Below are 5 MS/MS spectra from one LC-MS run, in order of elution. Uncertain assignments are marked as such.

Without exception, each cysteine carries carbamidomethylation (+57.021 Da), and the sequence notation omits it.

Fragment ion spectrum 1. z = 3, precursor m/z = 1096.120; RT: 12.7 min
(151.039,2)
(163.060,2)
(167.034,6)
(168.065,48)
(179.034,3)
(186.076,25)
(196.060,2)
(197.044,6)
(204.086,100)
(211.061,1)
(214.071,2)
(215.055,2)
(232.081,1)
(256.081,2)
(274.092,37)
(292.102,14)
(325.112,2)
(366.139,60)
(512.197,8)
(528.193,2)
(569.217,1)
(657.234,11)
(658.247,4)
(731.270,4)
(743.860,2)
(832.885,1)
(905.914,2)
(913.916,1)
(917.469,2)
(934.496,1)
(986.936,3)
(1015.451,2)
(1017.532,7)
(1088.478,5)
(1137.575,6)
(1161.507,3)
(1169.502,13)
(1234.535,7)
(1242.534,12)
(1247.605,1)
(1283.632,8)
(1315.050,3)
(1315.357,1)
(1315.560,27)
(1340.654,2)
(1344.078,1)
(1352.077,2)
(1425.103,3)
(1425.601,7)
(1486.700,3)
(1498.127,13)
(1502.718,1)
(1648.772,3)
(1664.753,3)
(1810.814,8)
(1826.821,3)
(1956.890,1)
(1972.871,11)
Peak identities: HexNAc-2H2O oxonium 168.065, HexNAc-H2O oxonium 186.076, HexNAc oxonium 204.086, NeuAc-H2O oxonium 274.092, NeuAc oxonium 292.102, HexHexNAc oxonium 366.139, Hex2HexNAc oxonium 528.193, HexHexNAcNeuAc oxonium 657.234, b7 731.270, Y3^2 1234.535, y10 1283.632, Y4^2 1315.560, y11 1340.654
Peptide call: QSCPSGNFTVLWSTCR, glycosylated (about 1386 Da of glycan, composition uncertain) (confidence 90%)

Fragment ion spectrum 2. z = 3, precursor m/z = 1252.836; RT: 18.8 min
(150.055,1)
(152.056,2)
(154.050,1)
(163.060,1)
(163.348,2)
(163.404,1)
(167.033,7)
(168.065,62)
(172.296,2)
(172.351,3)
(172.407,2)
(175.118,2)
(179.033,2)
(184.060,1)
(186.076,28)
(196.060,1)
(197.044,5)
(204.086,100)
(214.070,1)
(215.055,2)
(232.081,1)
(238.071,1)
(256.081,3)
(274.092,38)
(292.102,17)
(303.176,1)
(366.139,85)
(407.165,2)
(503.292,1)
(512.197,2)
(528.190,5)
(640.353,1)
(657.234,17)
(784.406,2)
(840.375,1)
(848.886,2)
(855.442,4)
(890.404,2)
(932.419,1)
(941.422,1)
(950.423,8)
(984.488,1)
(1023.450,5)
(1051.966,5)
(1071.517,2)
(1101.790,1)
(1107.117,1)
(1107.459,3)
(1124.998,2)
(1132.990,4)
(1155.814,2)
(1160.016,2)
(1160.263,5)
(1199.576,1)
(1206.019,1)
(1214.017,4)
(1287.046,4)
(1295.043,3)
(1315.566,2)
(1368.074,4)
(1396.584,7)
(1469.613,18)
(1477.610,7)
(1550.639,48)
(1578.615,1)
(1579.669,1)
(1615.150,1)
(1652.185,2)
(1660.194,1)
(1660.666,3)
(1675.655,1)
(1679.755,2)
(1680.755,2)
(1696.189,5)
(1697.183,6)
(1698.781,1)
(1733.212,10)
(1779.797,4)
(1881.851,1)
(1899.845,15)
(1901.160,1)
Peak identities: HexNAc-2H2O oxonium 168.065, y1 175.118, HexNAc-H2O oxonium 186.076, HexNAc oxonium 204.086, NeuAc-H2O oxonium 274.092, NeuAc oxonium 292.102, y2 303.176, HexHexNAc oxonium 366.139, HexHexNAcFuc oxonium 512.197, Hex2HexNAc oxonium 528.190, HexHexNAcNeuAc oxonium 657.234, Y0^2 848.886, y8 855.442, Y1^2 950.423, y9 984.488, Y1+Fuc^2 1023.450, Y2^2 1051.966, y10 1071.517, Y2+Fuc^2 1124.998, Y3^2 1132.990, y11 1199.576, Y4^2 1214.017, Y5^2 1295.043, Y1 1899.845
Peptide call: GYYN(+2059.73)QSEGGSHTIQR (confidence 90%)

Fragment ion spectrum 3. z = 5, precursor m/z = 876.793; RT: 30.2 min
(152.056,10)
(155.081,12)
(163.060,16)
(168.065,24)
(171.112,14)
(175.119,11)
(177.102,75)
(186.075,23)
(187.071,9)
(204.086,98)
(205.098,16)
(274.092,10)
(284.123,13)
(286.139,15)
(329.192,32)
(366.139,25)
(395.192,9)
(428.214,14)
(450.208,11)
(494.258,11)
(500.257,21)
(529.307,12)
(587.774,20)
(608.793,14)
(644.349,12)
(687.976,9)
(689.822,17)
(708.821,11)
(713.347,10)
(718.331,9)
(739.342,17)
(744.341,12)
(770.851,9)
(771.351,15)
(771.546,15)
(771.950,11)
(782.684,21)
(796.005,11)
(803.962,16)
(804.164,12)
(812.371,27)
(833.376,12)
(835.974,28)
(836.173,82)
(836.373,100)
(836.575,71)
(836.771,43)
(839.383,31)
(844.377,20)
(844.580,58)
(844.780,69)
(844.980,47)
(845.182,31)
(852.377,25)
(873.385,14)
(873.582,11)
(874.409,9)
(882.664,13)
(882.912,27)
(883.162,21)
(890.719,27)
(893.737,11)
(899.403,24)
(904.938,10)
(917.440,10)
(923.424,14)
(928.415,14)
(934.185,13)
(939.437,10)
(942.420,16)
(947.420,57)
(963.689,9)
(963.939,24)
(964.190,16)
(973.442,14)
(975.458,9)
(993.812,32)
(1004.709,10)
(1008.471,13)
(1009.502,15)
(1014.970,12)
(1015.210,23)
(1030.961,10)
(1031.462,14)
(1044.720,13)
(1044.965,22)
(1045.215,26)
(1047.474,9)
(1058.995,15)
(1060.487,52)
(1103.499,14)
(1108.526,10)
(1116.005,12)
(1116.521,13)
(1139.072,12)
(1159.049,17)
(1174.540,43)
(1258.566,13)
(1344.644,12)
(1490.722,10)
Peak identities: no ion series assigned
Peptide call: no confident match

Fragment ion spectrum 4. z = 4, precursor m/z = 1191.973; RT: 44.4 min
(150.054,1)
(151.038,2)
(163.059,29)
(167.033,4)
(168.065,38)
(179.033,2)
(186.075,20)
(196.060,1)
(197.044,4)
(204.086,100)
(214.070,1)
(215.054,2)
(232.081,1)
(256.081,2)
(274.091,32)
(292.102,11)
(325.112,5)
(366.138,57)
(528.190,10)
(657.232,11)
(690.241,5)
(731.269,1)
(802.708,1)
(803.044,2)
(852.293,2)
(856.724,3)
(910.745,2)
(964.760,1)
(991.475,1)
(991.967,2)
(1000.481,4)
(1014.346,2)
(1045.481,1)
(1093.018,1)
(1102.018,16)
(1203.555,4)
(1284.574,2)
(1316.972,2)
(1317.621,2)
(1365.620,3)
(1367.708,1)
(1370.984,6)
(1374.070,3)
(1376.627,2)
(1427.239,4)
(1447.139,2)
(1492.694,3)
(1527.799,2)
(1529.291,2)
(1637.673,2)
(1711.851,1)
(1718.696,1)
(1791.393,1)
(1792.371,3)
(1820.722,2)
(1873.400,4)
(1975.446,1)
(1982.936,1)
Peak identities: no ion series assigned
Peptide call: none found

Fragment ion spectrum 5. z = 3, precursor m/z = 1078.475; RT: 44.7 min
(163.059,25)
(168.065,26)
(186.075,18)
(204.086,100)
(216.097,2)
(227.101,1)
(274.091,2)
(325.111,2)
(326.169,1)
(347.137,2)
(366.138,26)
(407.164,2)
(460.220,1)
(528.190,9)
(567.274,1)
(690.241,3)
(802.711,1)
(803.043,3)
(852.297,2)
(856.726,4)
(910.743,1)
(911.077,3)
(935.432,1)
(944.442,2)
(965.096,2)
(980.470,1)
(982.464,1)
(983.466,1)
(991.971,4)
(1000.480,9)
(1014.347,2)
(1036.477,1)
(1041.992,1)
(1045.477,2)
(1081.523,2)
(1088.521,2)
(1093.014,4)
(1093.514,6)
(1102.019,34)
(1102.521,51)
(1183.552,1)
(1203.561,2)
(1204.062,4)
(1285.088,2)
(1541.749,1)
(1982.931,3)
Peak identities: no ion series assigned
Peptide call: unassigned

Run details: Digestion protease: trypsin. Fragmentation: HCD.